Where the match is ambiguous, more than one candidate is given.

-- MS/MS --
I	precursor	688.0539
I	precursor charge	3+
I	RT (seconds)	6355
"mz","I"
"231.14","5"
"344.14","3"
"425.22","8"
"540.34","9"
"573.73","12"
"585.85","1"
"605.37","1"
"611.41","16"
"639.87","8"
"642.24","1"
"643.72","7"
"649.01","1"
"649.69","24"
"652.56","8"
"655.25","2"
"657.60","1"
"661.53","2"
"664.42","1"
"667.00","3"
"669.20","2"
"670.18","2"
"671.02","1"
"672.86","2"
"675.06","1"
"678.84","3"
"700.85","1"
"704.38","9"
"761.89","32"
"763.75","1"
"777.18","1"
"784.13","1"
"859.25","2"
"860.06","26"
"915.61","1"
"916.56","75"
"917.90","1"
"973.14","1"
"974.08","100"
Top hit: (tmt)-ALYSLGSK(tmt)EDPVLDP
Match probability: 0.99
Next best: none
Chemical formula: C88[13C]8H154N18[15N]2O29; Calculated mass: 2061.1400 Da; Backbone bonds with an ion: 7 of 14; Protein's organism: Mus musculus; Order not shown by the fragments: A1-L5, G6-K8, P11-V12
Fragment ions: 231.14 is y2; 344.14 is y3; 540.34 is y5; 655.25 is y6; 643.72 is y10(2+); 639.87 is b8(2+); 704.38 is b9(2+); 761.89 is b10(2+); 860.06 is b12(2+); 916.56 is b13(2+); 974.08 is b14(2+); 425.22 is y4-H2O

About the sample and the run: This sample is of Mus musculus origin. Digestion protease: trypsin. Fragmentation = CID. Fragment masses are of low resolution, good to about 0.5 m/z.